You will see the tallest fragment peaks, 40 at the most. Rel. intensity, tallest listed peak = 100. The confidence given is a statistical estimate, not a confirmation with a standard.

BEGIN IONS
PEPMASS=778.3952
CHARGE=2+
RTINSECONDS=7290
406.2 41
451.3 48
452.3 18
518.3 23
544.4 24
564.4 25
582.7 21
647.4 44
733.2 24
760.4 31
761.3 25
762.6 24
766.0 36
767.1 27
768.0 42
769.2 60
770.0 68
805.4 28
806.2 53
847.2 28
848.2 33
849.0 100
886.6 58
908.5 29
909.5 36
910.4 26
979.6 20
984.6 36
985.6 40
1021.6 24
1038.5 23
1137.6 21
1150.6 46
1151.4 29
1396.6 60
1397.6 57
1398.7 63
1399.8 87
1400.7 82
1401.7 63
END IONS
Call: (tmtpro)-NVENFLEAC(cam)R
Chance of being right: 0.99
Modified residues: a TMTpro tag on the N-terminus and carbamidomethylation on C9
Formula: C60[13C]7H107N17[15N]2O21S
Calculated mass: 1554.7785 Da
Measured neutral mass: 1554.776 Da
Residues whose order the peaks leave open: N4-F5, A8-R10
Fragment matches: y3+ at 406.2, b2+ at 518.3, b3+ at 647.4, precursor-H2O++ at 769.2, b5+ at 908.5, y7+ at 909.5, y7+ isotope at 910.4, b6+ at 1021.6, y8+ at 1038.5, y9+ at 1137.6, b7+ at 1150.6, b7+ isotope at 1151.4

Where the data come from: The analysed material came from Homo sapiens. Conditions of this sample: strain: HEK293A; material: cells; extract: streptavidin pulldown of biotinylated proteins; multiplexed conditions: Galphaq(Q209L)-TurboID, Galphaq(wild type)-TurboID, TurboID-CaaX control. Digestion: trypsin. How were the spectra acquired? On Orbitrap Fusion, using CID. The fragment scans are low resolution (about ±0.5 m/z).